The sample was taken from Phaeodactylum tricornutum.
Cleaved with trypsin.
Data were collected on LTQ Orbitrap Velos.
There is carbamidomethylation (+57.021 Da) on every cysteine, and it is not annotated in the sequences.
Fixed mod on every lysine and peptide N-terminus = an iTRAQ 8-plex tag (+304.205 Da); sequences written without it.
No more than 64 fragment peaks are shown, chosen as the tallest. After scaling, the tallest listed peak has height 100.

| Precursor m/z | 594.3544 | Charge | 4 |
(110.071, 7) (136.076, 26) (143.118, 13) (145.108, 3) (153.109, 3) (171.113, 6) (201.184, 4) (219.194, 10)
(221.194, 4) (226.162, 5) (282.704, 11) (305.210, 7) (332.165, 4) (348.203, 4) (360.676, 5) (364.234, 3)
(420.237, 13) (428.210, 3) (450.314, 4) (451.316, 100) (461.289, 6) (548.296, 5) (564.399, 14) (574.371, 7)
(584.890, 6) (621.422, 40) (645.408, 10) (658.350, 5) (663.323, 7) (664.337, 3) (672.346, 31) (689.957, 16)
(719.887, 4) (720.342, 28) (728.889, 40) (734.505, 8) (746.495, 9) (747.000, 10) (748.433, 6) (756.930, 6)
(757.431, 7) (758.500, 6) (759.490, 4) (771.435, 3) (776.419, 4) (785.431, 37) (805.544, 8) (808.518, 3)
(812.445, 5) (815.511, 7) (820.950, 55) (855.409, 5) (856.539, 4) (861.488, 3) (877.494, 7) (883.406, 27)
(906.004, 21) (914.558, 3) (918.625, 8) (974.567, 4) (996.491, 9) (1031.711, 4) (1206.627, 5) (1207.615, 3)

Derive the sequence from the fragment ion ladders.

Precursor record: m/z 594.3544 | charge 4+ | neutral mass 2373.388 Da.

y fragments, read from the C-terminus, starting with one water and one proton (19.018):
y1 451.316: +432.298 = K(+304.21)
y2 564.399: +113.083 = L/I
y3 621.422: +57.023 = G
y4 734.505: +113.083 = L/I
y5 805.544: +71.039 = A
y6 918.625: +113.081 = L/I
y7 1031.711: +113.086 = L/I
Whole peptide (MH+) minus the last y ion: 1342.68 = an unresolved gap

Take a proton (1.007) as the start and read the b series from the N-terminus:
b1 420.237: +419.230 = D with the terminal +304.21
b2 548.296: +128.059 = Q
b3 663.323: +115.027 = D
b4 720.342: +57.019 = G
b5 883.406: +163.064 = Y
b6 996.491: +113.085 = L/I
b8 1206.627: +210.136 = possibly L/I + P (order not shown)

Joining the ladders at b 1206.627 and y 1031.711: 137.07 = H

Sequence with mass gaps: DQDGYL[210.136 Da]HLLALGLK. I and L are not distinguished.

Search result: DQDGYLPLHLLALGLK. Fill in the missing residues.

The gap of 210.136 is PL, calculated 210.137.
Its calculated mass is 2373.388 Da, and the precursor gives 2373.388.

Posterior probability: 99%
Fragment matches: 451.316 is y1, 820.950 is b12++, 621.422 is y3, 728.889 is b10++, 785.431 is b11++, 672.346 is b9++, 720.342 is b4, 883.406 is b5, 136.076 is immonium Y, 906.004 is b14++, 689.957 is y10++, 564.399 is y2, 143.118 is internal LG-CO, 420.237 is b1, 282.704 is y2++, 747.000 is y11++ 13C, 645.408 is internal PLHLLA, 746.495 is y11++, 996.491 is b6, 805.544 is y5, 734.505 is y4, 918.625 is y6, 305.210 is intact tag, 663.323 is b3, 110.071 is immonium H, 877.494 is b13++, 574.371 is internal PLHLL, 584.890 is y8++, 461.289 is internal LPLH, 171.113 is internal LG, 548.296 is b2, 1206.627 is b8, 855.409 is a5, 226.162 is y1++, 348.203 is internal PLH, 1031.711 is y7, 776.419 is b11-H2O++, 856.539 is y13++, 719.887 is b10-H2O++, 364.234 is internal LHL